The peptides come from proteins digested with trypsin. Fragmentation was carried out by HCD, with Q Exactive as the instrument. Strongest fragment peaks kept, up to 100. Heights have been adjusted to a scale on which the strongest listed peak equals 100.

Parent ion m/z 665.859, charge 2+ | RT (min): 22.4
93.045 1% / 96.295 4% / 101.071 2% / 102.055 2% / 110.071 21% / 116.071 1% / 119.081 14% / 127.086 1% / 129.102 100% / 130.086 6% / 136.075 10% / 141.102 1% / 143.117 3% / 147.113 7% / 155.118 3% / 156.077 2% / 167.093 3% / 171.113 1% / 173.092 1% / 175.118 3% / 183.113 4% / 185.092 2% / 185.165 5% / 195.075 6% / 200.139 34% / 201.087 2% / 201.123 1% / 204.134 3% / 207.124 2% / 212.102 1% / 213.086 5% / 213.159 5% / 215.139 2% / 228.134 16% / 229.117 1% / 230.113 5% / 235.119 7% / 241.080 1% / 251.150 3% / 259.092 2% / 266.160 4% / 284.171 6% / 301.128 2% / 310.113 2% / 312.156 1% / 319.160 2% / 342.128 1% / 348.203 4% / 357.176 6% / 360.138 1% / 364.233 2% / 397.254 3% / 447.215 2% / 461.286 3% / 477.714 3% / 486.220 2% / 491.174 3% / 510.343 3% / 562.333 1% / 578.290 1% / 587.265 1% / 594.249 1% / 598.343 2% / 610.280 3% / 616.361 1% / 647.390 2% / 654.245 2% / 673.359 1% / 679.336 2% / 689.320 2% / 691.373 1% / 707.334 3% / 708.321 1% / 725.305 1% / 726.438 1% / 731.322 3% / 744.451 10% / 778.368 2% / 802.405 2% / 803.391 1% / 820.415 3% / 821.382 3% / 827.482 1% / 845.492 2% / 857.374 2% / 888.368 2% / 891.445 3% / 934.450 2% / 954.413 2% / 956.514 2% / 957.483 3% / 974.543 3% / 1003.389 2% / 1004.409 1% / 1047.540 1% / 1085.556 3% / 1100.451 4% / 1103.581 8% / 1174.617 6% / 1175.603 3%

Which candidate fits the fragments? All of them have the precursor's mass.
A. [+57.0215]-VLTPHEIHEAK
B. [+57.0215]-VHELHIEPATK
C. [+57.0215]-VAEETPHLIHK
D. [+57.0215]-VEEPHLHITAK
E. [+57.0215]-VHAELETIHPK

C, namely [+57.0215]-VAEETPHLIHK. Matches (b and y ions) = 2 for A, 2 for B, 17 for C, 2 for D and 2 for E.

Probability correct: 85%
Labelled peaks:
| m/z | ion |
|---|---|
| 129.102 | a1 |
| 200.139 | a2 |
| 110.071 | Imm-H |
| 228.134 | b2 |
| 744.451 | y6 |
| 1103.581 | y9 |
| 235.119 | int(PH) |
| 147.113 | y1 |
| 357.176 | b3 |
| 1174.617 | y10 |
| 284.171 | y2 |
| 130.086 | y1-NH3 |
| 266.160 | y2-H2O |
| 348.203 | int(PHL) |
| 251.150 | int(HL) |
| 974.543 | y8 |
| 461.286 | int(PHLI) |
| 397.254 | y3 |
| 510.343 | y4 |
| 821.382 | b7 |
| 1085.556 | y9-H2O |
| 102.055 | Imm-E |
| 201.087 | int(AE) |
| 845.492 | y7 |
| 486.220 | b4 |
| 956.514 | y8-H2O |
| 259.092 | int(EE) |
| 647.390 | y5 |
| 364.233 | int(HLI) |
| 934.450 | b8 |
| 598.343 | int(PHLIH) |
| 207.124 | int(PH-CO) |
| 342.128 | int(EET-H2O) |
| 241.080 | int(EE-H2O) |
| 587.265 | b5 |
| 360.138 | int(EET) |
| 173.092 | int(AE-CO) |
| 1047.540 | b9 |
| 827.482 | y7-H2O |